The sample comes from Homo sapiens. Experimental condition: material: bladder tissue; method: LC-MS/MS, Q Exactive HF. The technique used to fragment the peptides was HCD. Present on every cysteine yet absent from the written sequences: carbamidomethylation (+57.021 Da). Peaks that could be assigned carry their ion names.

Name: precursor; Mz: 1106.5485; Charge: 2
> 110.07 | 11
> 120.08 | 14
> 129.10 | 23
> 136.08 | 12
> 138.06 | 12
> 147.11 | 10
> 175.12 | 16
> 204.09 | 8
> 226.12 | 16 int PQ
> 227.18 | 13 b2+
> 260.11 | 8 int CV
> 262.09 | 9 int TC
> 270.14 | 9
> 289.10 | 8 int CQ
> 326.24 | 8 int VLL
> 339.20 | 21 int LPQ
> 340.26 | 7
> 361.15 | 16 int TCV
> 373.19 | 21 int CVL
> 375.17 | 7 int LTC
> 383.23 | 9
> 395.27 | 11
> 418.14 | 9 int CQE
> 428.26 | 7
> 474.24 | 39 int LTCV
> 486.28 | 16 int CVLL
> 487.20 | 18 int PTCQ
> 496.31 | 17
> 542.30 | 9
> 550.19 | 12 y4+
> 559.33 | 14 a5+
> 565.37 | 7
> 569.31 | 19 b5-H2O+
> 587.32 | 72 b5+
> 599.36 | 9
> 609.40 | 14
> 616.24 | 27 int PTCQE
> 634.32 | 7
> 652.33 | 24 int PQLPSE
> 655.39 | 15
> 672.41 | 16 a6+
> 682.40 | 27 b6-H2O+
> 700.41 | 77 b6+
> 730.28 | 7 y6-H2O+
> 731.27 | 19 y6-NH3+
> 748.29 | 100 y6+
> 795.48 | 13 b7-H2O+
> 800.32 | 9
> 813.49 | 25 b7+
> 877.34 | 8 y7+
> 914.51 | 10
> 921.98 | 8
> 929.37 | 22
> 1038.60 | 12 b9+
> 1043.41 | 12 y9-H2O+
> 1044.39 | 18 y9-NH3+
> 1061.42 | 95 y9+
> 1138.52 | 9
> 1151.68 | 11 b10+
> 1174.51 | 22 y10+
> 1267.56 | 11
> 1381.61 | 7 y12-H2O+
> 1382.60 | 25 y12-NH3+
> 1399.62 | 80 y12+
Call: ILTCVLLPQLPSEPTCQEN
Confidence in the match: confident, 99%
Lower-ranked matches: none
Modifications: only the fixed ones
Elemental formula: C95H158N24O32S2
Calculated monoisotopic mass: 2211.0915 Da
Matched intensity: 76%
Protein's organism: Homo sapiens
Order not shown by the fragments: T3-V5, P8-Q9, P11-S12, P14-T15, C16-N19